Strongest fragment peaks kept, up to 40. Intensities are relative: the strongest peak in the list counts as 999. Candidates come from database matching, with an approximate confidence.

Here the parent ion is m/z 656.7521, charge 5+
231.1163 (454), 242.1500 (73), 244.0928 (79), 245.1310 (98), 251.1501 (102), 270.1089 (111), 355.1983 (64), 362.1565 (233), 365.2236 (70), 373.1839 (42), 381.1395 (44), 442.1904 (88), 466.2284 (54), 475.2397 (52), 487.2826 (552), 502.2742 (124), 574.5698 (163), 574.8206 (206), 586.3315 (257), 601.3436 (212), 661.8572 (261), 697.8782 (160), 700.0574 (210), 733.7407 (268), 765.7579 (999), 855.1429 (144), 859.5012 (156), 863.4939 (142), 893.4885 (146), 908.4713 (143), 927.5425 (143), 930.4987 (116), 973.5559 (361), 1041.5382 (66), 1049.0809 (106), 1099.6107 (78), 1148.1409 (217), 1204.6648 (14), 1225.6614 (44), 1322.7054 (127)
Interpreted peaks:
| m/z | ion |
|---|---|
| 231.1163 | b2 |
| 242.1500 | int IQ |
| 244.0928 | int QD |
| 245.1310 | int MI |
| 270.1089 | int DGP |
| 362.1565 | b3 |
| 365.2236 | y6 2+ |
| 442.1904 | int PTGAD |
| 475.2397 | b4 |
| 487.2826 | y8 2+ |
| 502.2742 | y4 |
| 601.3436 | y5 |
| 765.7579 | y21 3+ |
| 863.4939 | y15 2+ |
| 927.5425 | y16 2+ |
| 973.5559 | y8 |
| 1049.0809 | y19 2+ |
| 1099.6107 | y20 2+ |
| 1148.1409 | y21 2+ |
| 1204.6648 | y22 2+ |
Ranking:
  MVMIQDGPLPTGADKPLRITGDPFKVQQAR [0.90]
Modified residues: none; Matched intensity: 60%; Bonds covered: 13 of 29

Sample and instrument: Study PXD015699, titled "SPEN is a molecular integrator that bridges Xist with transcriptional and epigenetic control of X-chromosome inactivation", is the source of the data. Sample species: Mus musculus. Recorded for this sample: material: nuclear extract; extract: GFP-trap immunoprecipitate. The enzyme used for digestion was trypsin. For these measurements the instrument was Q Exactive HF-X and fragmentation was done by HCD.